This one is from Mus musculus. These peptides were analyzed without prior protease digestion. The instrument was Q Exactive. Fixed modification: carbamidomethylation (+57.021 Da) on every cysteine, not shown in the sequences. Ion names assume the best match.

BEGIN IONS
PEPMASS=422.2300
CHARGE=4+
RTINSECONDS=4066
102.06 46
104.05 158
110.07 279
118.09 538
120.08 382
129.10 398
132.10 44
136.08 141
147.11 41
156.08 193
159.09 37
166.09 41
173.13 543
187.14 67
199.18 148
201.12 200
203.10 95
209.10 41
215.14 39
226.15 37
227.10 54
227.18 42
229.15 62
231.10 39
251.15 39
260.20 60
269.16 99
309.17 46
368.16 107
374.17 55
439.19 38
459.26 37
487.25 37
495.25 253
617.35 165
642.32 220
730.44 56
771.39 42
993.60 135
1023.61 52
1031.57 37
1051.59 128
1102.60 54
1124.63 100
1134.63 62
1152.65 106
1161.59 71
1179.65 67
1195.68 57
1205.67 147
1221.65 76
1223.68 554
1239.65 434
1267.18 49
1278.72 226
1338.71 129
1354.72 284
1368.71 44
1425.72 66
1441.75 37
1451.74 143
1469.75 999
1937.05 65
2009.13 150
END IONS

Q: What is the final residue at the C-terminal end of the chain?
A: Valine, i.e. V.

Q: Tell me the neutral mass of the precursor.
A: In daltons, 1684.891, from (m/z − 1.00728) × 4.

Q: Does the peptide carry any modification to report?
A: No modifications to list.

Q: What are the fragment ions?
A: 118.09 y1; 231.10 b2; 368.16 b3; 439.19 b4; 1051.59 b9; 1152.65 b10; 1223.68 b11; 1354.72 b12; 1469.75 b13; 1102.60 y10-NH3; 1134.63 b10-H2O; 1205.67 b11-H2O; 1451.74 b13-H2O; 203.10 a2; 1023.61 a9; 1195.68 a11; 1441.75 a13; 173.13 int(TV-CO); 201.12 int(TV); 209.10 int(HA); 102.06 imm E; 104.05 imm M; 110.07 imm H

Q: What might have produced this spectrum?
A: TEHAKRKTVTAMDVV 0.99

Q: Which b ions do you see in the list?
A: b2, b3, b4, b9, b10, b11, b12 and b13.